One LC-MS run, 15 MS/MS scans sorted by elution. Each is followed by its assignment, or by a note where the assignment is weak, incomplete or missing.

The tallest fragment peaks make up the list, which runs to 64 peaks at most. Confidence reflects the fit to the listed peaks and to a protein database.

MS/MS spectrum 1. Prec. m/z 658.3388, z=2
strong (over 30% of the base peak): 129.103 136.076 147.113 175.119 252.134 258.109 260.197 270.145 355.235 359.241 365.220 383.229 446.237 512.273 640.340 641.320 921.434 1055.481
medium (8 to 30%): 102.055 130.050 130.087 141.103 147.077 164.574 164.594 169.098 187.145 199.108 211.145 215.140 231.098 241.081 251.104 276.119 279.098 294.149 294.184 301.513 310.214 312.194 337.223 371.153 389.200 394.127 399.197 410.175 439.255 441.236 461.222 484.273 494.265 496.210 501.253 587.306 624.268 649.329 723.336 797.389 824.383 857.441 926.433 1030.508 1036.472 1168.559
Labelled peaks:
m/z 102.055: immonium E
m/z 129.103: y1-H2O
m/z 130.087: y1-NH3
m/z 147.113: y1
m/z 260.197: y2
m/z 399.197: b8²⁺
m/z 501.253: y4-NH3
m/z 649.329: precursor-NH3²⁺
m/z 797.389: b8
m/z 926.433: b9
m/z 1055.481: b10
m/z 1168.559: b11
Top candidate: RSPGAVNDEELK as its M+1 isotope
Reliability: 70%
Observed mass: 1314.663 Da (M+1 peak)

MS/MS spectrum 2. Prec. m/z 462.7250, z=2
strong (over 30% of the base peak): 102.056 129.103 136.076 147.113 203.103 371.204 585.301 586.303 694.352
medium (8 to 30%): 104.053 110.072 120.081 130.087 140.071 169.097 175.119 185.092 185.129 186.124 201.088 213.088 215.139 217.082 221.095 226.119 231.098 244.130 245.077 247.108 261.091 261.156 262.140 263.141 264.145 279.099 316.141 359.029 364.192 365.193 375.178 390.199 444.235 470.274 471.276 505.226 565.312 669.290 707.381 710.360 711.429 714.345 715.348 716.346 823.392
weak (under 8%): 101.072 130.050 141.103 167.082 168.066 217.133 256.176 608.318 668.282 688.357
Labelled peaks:
m/z 102.056: immonium E
m/z 136.076: immonium Y
m/z 175.119: y1
m/z 203.103: a2
m/z 213.088: b2-H2O
m/z 231.098: b2
m/z 565.312: y4
m/z 694.352: y5
m/z 823.392: y6
Top candidate: TEEYNLR
Reliability: 55%
Not ruled out: TEENYIR, 10%; KGFSDENK, 5%
The fragments do not clearly separate these candidates.
Observed mass: 923.435 Da

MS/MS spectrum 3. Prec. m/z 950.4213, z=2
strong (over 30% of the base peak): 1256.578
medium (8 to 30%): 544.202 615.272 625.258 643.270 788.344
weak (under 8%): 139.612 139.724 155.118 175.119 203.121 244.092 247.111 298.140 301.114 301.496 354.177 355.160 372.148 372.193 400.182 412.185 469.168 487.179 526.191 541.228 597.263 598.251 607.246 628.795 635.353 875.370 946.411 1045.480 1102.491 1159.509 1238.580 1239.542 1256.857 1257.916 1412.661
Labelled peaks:
m/z 175.119: y1
m/z 244.092: b3
m/z 301.114: b4
m/z 469.168: b6-H2O
m/z 487.179: b6
m/z 526.191: b7-H2O
m/z 544.202: b7
m/z 615.272: a8
m/z 625.258: b8-H2O
m/z 628.795: y12²⁺
m/z 643.270: b8
m/z 788.344: y6
m/z 875.370: y7
m/z 946.411: y8
m/z 1045.480: y9
m/z 1102.491: y10
m/z 1159.509: y11
m/z 1238.580: y12-H2O
m/z 1239.542: y12-NH3
m/z 1256.578: y12
m/z 1412.661: y14
Top candidate: DGAGGEGVPGGVASPEEEER as its M+1 isotope
Reliability: 99%
Protein: Elastin microfibril interfacer 1 (EMILIN1, A0A8V0Y0F3); Observed mass: 1898.828 Da (M+1 peak); Stretches of unproven order: D1-A3, G5-E6, P15-E19

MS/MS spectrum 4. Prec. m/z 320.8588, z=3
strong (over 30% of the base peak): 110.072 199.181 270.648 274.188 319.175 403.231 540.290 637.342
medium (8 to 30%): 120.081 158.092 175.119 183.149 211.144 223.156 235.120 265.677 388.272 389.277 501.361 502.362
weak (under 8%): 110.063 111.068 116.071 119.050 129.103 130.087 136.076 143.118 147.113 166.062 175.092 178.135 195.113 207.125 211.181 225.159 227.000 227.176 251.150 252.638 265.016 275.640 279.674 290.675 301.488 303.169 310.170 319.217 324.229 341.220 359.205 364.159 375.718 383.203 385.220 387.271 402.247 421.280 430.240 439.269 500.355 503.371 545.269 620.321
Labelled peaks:
m/z 110.072: immonium H
m/z 158.092: y1-NH3
m/z 175.119: y1
m/z 183.149: a2
m/z 199.181: int(LL-CO)
m/z 207.125: int(PH-CO)
m/z 211.144: b2
m/z 227.176: int(LL)
m/z 235.120: int(PH)
m/z 270.648: y4²⁺
m/z 274.188: y2
m/z 279.674: b5²⁺
m/z 310.170: y5-H2O²⁺
m/z 319.175: y5²⁺
m/z 324.229: b3
m/z 364.159: int(PHE)
m/z 375.718: y6²⁺
m/z 385.220: y3-H2O
m/z 403.231: y3
m/z 421.280: b4
m/z 540.290: y4
m/z 620.321: y5-NH3
m/z 637.342: y5
Top candidate: PLLPHEVR
Reliability: 99%
Observed mass: 959.555 Da; Stretches of unproven order: P1-L2

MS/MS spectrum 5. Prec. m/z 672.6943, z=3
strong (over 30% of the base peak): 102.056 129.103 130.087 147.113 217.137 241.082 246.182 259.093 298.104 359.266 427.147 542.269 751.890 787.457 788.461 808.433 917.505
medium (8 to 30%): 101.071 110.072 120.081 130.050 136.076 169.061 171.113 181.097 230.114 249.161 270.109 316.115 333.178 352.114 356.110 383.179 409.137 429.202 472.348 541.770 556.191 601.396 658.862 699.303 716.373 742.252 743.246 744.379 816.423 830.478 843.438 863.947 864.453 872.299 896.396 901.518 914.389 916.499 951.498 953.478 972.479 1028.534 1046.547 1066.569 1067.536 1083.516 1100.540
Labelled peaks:
m/z 101.071: immonium Q
m/z 102.056: immonium E
m/z 110.072: immonium H
m/z 129.103: y1-H2O
m/z 130.087: y1-NH3
m/z 147.113: y1
m/z 171.113: b2
m/z 333.178: y3
m/z 658.862: y11²⁺
m/z 716.373: y12²⁺
m/z 751.890: y13²⁺
m/z 808.433: y14²⁺
m/z 816.423: y7
m/z 863.947: y15-NH3²⁺
m/z 864.453: y15-NH3²⁺ M+1
m/z 951.498: y17²⁺
m/z 953.478: y8
m/z 1066.569: y9
Top candidate: LGTQLADLHLHNQQLGEK as its M+1 isotope
Reliability: 99%
Protein: protein-ribulosamine 3-kinase (FN3KRP, R4GG02); Observed mass: 2015.061 Da (M+1 peak); Stretches of unproven order: T3-Q4, L8-H9, N12-L15, G16-E17

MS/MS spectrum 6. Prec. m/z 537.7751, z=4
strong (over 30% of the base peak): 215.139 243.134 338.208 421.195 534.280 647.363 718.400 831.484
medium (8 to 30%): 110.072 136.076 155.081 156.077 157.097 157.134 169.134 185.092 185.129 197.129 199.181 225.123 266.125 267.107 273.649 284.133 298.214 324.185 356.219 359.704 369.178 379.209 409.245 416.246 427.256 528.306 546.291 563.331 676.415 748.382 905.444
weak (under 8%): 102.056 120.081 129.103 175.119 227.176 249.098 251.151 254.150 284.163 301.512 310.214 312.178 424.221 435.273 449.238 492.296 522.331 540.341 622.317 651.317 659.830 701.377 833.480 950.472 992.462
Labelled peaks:
m/z 110.072: immonium H
m/z 120.081: immonium F
m/z 157.097: a2
m/z 175.119: y1
m/z 185.092: b2
m/z 225.123: y3²⁺
m/z 273.649: y4²⁺
m/z 284.163: b3
m/z 312.178: y2
m/z 449.238: y3
m/z 546.291: y4
m/z 748.382: y13²⁺
m/z 905.444: y7
m/z 992.462: y8
Top candidate: SPVPGVDPVVAHSPFDPHHR as its M+1 isotope
Reliability: 90%
Protein: Nuclear receptor corepressor 1 (NCOR1, A0A8V1AKD2); Observed mass: 2147.071 Da (M+1 peak); Stretches of unproven order: S1-P2, P4-D7, P8-H12, P14-D16

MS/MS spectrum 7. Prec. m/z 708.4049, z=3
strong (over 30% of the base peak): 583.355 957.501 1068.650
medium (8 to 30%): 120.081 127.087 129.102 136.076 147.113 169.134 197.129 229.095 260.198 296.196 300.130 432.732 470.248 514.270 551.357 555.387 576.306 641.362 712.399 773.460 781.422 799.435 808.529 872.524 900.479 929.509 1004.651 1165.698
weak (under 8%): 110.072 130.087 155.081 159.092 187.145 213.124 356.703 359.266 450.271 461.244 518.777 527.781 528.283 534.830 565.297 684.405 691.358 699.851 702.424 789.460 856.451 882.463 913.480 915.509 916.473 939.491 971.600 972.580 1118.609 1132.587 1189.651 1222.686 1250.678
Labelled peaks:
m/z 127.087: b2-NH3²⁺
m/z 129.102: y1-H2O
m/z 130.087: y1-NH3
m/z 147.113: y1
m/z 155.081: int(GP)
m/z 169.134: int(PV-CO)
m/z 197.129: int(PV)
m/z 260.198: y2
m/z 296.196: int(PVV)
m/z 356.703: b6²⁺
m/z 359.266: y3
m/z 470.248: b9-H2O²⁺
m/z 514.270: int(PVVAM[+15.9949])
m/z 518.777: b10-H2O²⁺
m/z 527.781: b10²⁺
m/z 528.283: b4
m/z 534.830: y10²⁺
m/z 551.357: y11-CH4SO²⁺
m/z 555.387: y5
m/z 576.306: b11²⁺
m/z 583.355: y11²⁺
m/z 641.362: b5
m/z 684.405: a6
m/z 702.424: y6
m/z 712.399: b6
m/z 773.460: y7
m/z 781.422: b7-H2O
m/z 789.460: y16-NH3²⁺
m/z 799.435: b7
m/z 808.529: y8-CH4SO
m/z 872.524: y8
m/z 900.479: b8
m/z 929.509: a9
m/z 939.491: b9-H2O
m/z 957.501: b9
m/z 971.600: y9
m/z 1004.651: y10-CH4SO
m/z 1068.650: y10
m/z 1165.698: y11
m/z 1222.686: a12
m/z 1250.678: b12
Top candidate: IREELASTGPPVVAM[+15.9949]PVVIK as its M+1 isotope
Reliability: 99%
Observed mass: 2122.193 Da (M+1 peak); Stretches of unproven order: I1-E4, P16-V17

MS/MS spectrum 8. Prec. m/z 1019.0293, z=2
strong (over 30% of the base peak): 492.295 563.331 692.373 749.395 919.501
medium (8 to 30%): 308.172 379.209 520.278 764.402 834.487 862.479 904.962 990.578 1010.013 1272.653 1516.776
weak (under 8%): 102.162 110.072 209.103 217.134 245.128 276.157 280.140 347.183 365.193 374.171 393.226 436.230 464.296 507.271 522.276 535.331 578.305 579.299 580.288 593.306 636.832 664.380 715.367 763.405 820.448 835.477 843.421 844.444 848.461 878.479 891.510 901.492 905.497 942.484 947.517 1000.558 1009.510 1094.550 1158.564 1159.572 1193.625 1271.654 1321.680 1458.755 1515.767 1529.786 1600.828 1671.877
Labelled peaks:
m/z 110.072: immonium H
m/z 276.157: y2
m/z 280.140: int(HAA)
m/z 347.183: b3-H2O
m/z 365.193: b3
m/z 374.171: int(PFE)
m/z 393.226: int(IHAA)
m/z 436.230: b4
m/z 507.271: b5
m/z 520.278: y4
m/z 578.305: b6
m/z 715.367: b7
m/z 749.395: b14-H2O²⁺
m/z 764.402: y6
m/z 843.421: b8
m/z 942.484: b9
m/z 1009.510: precursor-NH3²⁺
m/z 1010.013: precursor-NH3²⁺ M+1
m/z 1158.564: b11
m/z 1159.572: b11 M+1
m/z 1271.654: b12
m/z 1272.653: b12 M+1
m/z 1515.767: b14
m/z 1516.776: b14 M+1
Top candidate: NIHAAAHQVSELPFPFEK as its M+2 isotope
Reliability: 99%
Protein: UTP14A small subunit processome component (UTP14A, A0A8V0YPS6); Observed mass: 2036.044 Da (M+2 peak); Stretches of unproven order: N1-H3, S10-E11, P13-F14, P15-F16, E17-K18

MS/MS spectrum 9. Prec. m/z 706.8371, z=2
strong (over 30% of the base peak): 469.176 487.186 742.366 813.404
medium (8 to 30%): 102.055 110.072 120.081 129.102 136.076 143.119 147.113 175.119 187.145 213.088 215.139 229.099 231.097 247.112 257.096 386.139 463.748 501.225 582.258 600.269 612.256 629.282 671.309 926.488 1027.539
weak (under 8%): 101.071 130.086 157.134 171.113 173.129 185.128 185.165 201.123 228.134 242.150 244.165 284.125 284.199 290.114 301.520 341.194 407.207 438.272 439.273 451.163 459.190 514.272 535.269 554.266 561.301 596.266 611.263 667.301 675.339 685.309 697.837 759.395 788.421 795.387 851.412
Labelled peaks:
m/z 101.071: immonium Q
m/z 102.055: immonium E
m/z 110.072: immonium H
m/z 129.102: y1-H2O
m/z 130.086: y1-NH3
m/z 147.113: y1
m/z 157.134: int(LA-CO)
m/z 185.128: int(LA)
m/z 187.145: int(TL-CO)
m/z 213.088: int(ET-H2O)
m/z 215.139: int(TL)
m/z 229.099: a2
m/z 231.097: int(ET)
m/z 242.150: int(IQ)
m/z 257.096: b2
m/z 341.194: y3
m/z 386.139: b3
m/z 407.207: y7²⁺
m/z 459.190: a4
m/z 463.748: y8²⁺
m/z 469.176: b4-H2O
m/z 487.186: b4
m/z 501.225: y4
m/z 514.272: y9²⁺
m/z 582.258: b5-H2O
m/z 600.269: b5
m/z 612.256: y5-NH3
m/z 629.282: y5
m/z 671.309: b6
m/z 697.837: precursor-H2O²⁺
m/z 742.366: y6
m/z 813.404: y7
m/z 926.488: y8
m/z 1027.539: y9
Top candidate: C[+39.9949]LETLAIQC[+57.0215]GHK
Reliability: 75%
Observed mass: 1411.660 Da

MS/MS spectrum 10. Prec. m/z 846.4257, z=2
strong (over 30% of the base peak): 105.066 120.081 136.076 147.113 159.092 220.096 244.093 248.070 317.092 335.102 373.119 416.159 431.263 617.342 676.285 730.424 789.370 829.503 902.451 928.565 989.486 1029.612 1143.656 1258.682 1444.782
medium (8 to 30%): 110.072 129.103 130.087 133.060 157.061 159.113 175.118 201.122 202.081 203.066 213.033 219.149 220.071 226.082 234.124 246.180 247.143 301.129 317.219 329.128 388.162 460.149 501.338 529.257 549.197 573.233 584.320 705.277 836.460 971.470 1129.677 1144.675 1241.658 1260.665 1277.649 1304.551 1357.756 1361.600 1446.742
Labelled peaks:
m/z 129.103: y1-H2O
m/z 130.087: y1-NH3
m/z 147.113: y1
m/z 159.092: immonium W
m/z 201.122: int(TV)
m/z 246.180: y2
m/z 248.070: b2
m/z 301.129: int(WN)
m/z 317.092: b3-H2O
m/z 317.219: y3
m/z 335.102: b3
m/z 416.159: b4-H2O
m/z 431.263: y4
m/z 549.197: b5
m/z 617.342: y5
m/z 730.424: y6
m/z 829.503: y7
m/z 928.565: y8
m/z 1029.612: y9
m/z 1143.656: y10
m/z 1241.658: y11-NH3
m/z 1258.682: y11
m/z 1357.756: y12
m/z 1444.782: y13
Top candidate: SC[+57.0215]SVDNTVVIWNAVK
Reliability: 99%
Observed mass: 1690.837 Da; Stretches of unproven order: S1-C2

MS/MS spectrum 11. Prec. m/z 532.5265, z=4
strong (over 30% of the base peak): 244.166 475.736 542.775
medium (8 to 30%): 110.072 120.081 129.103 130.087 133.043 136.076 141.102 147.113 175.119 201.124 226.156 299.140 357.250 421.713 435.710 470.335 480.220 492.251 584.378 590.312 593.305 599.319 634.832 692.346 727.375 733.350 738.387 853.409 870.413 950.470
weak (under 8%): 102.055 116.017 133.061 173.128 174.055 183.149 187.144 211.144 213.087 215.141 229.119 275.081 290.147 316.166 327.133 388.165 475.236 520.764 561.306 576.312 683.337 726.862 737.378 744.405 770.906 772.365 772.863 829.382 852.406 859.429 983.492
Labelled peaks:
m/z 110.072: immonium H
m/z 120.081: immonium F
m/z 129.103: y1-H2O
m/z 130.087: y1-NH3
m/z 133.043: immonium C(cam)
m/z 147.113: y1
m/z 183.149: int(LP-CO)
m/z 187.144: int(LT-CO)
m/z 201.124: int(LD-CO)
m/z 211.144: int(LP)
m/z 215.141: int(LT)
m/z 226.156: y2-H2O
m/z 229.119: int(LD)
m/z 244.166: y2
m/z 275.081: int(C[+57.0215]N)
m/z 316.166: b2-NH3
m/z 357.250: y3
m/z 388.165: int(C[+57.0215]NL)
m/z 421.713: y7-NH3²⁺
m/z 435.710: b7²⁺
m/z 470.335: y4
m/z 492.251: b8²⁺
m/z 542.775: b9²⁺
m/z 561.306: b4
m/z 584.378: y5
m/z 590.312: b10-H2O²⁺
m/z 599.319: b10²⁺
m/z 634.832: b11²⁺
m/z 683.337: b12-H2O²⁺
m/z 692.346: b12²⁺
m/z 727.375: y6-NH3
m/z 733.350: b6
m/z 744.405: y6
m/z 772.365: b13²⁺
m/z 772.863: b13²⁺ M+1
m/z 829.382: b14²⁺
m/z 852.406: b7-H2O
m/z 859.429: y7
m/z 870.413: b7
m/z 983.492: b8
Top candidate: K[+57.0215]FLDGDHLTLADC[+57.0215]NLLPK
Reliability: 50%
Not ruled out: [+57.0215]-KFLDGDHLTLADC[+57.0215]NLLPK, 20%
The doubt is over which residue is modified.
Observed mass: 2126.077 Da

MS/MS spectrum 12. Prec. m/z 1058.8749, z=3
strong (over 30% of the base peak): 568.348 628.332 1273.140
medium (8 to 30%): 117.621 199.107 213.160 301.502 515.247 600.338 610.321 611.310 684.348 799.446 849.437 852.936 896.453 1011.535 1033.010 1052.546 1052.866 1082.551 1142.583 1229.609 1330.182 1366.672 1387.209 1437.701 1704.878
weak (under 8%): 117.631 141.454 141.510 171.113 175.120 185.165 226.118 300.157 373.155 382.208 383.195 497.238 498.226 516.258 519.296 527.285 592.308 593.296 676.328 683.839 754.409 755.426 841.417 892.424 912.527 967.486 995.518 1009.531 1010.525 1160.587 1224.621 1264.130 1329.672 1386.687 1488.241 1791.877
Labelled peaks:
m/z 171.113: a2
m/z 175.120: y1
m/z 199.107: b2
m/z 226.118: int(PQ)
m/z 300.157: b3
m/z 382.208: int(PQGV)
m/z 383.195: b4-H2O
m/z 497.238: b5-H2O
m/z 498.226: b5-NH3
m/z 515.247: b5
m/z 527.285: int(PTTNL)
m/z 600.338: a6
m/z 610.321: b6-H2O
m/z 611.310: b6-NH3
m/z 628.332: b6
m/z 676.328: y6
m/z 683.839: y12²⁺
m/z 852.936: y16²⁺
m/z 896.453: y17²⁺
m/z 967.486: y19²⁺
m/z 1009.531: b10
m/z 1033.010: y20²⁺
m/z 1052.546: precursor-NH3³⁺
m/z 1082.551: y21²⁺
m/z 1142.583: y10
m/z 1160.587: y23²⁺
m/z 1224.621: y24²⁺
m/z 1229.609: y11
m/z 1264.130: y25-H2O²⁺
m/z 1273.140: y25²⁺
m/z 1329.672: y26²⁺
m/z 1330.182: y26²⁺ M+1
m/z 1366.672: y12
m/z 1386.687: y27²⁺
m/z 1704.878: y16
m/z 1791.877: y17
Top candidate: TPTTNLPQGVVMAASPGALHSPQQLAEEATR as its M+2 isotope
Reliability: 99%
Observed mass: 3173.603 Da (M+2 peak); Stretches of unproven order: T1-P2, G9-V10, P16-L19, P22-L25, A26-T30

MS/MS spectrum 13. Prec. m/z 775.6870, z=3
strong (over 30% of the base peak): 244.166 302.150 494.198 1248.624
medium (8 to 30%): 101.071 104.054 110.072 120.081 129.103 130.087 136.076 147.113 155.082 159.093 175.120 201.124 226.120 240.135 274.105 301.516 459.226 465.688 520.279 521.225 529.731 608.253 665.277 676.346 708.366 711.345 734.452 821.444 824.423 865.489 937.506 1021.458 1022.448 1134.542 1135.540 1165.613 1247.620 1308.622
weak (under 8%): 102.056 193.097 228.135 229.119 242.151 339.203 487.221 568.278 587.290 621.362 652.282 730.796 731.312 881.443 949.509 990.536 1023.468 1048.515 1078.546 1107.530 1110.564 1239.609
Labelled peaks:
m/z 101.071: immonium Q
m/z 102.056: immonium E
m/z 104.054: immonium M
m/z 110.072: immonium H
m/z 120.081: immonium F
m/z 129.103: y1-H2O
m/z 130.087: y1-NH3
m/z 147.113: y1
m/z 465.688: b8²⁺
m/z 494.198: b9²⁺
m/z 608.253: b11²⁺
m/z 621.362: y5
m/z 665.277: b12²⁺
m/z 730.796: b13²⁺
m/z 734.452: y6
m/z 865.489: y7
m/z 1110.564: y9
m/z 1239.609: y10
Top candidate: MN[-17.0265]GHHQQNGVENMMLFEVVK
Reliability: 10%
Not ruled out: MNGHHQQN[-17.0265]GVENMMLFEVVK, 10%; MNGHHQ[-17.0265]QNGVENMMLFEVVK, 5%; MNGHHQQ[-17.0265]NGVENMMLFEVVK, 5%
The doubt is over which residue is modified.
Observed mass: 2324.039 Da

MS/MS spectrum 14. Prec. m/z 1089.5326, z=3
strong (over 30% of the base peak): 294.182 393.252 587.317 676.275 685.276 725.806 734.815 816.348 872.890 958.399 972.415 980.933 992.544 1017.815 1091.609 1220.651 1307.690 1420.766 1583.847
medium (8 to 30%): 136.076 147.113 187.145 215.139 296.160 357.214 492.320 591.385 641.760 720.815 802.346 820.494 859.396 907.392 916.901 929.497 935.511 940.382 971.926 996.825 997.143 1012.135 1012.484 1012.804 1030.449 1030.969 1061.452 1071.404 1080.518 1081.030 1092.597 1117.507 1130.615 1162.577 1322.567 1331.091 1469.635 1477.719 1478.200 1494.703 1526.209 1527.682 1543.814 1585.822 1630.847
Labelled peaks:
m/z 136.076: immonium Y
m/z 147.113: y1
m/z 187.145: a2
m/z 215.139: b2
m/z 294.182: y2
m/z 296.160: int(TPP)
m/z 393.252: y3
m/z 492.320: y4
m/z 591.385: y5
m/z 820.494: y7
m/z 935.511: y8
m/z 992.544: y9
m/z 1017.815: y27³⁺
m/z 1091.609: y10
m/z 1220.651: y11
m/z 1307.690: y12
m/z 1420.766: y13
m/z 1477.719: y26²⁺
m/z 1478.200: b27-NH3²⁺
m/z 1526.209: y27²⁺
m/z 1583.847: y14
Top candidate: LTPPTLEEM[+15.9949]GHC[+57.0215]NSVYLSEVGDTQVVVFK as its M+1 isotope
Reliability: 95%
Protein: T-complex protein 1 subunit theta (CCT8, Q6EE31); Observed mass: 3265.576 Da (M+1 peak); Stretches of unproven order: L1-T2, P4-V15, T23-Q24

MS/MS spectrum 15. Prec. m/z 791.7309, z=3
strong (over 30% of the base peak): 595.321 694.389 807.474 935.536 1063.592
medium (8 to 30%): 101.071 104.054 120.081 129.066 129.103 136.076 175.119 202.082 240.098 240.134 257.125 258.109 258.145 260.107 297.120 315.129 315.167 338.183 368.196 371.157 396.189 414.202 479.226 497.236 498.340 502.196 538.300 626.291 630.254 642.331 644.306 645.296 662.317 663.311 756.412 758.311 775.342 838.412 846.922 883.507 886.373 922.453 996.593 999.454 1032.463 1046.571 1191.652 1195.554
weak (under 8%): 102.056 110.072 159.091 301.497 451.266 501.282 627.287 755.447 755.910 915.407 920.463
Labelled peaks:
m/z 101.071: immonium Q
m/z 102.056: a1
m/z 104.054: immonium M
m/z 120.081: immonium F
m/z 136.076: immonium Y
m/z 175.119: y1
m/z 240.098: b2-H2O
m/z 240.134: int(GVT-H2O)
m/z 257.125: int(QQ)
m/z 258.109: b2
m/z 258.145: int(GVT)
m/z 297.120: b3-H2O
m/z 315.129: b3
m/z 338.183: y2
m/z 371.157: int(PSGE)
m/z 396.189: b4-H2O
m/z 414.202: b4
m/z 451.266: y3
m/z 497.236: b5-H2O
m/z 538.300: y4
m/z 595.321: y5
m/z 644.306: b6-H2O
m/z 662.317: b6
m/z 694.389: y6
m/z 807.474: y7
m/z 935.536: y8
m/z 1032.463: b10
m/z 1046.571: y9-NH3
m/z 1063.592: y9
m/z 1191.652: y10
Top candidate: EQGVTFPSGEM[+15.9949]QQQLVGSLYR as its M+3 isotope
Reliability: 90%
Protein: Fatty acid synthase (FASN, P12276); Observed mass: 2372.171 Da (M+3 peak); Stretches of unproven order: E1-Q2, T5-F6, P7-E10

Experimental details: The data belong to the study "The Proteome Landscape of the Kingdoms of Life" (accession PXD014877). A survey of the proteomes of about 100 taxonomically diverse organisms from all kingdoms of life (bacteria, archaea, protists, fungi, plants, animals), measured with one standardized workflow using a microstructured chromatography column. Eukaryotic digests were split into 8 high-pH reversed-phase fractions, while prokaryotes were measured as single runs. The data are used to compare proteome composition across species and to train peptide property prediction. Sample details: organism: Gallus gallus; fraction: high-pH fraction 7. The sample was digested using trypsin. For these measurements the instrument was Q Exactive and fragmentation was done by HCD.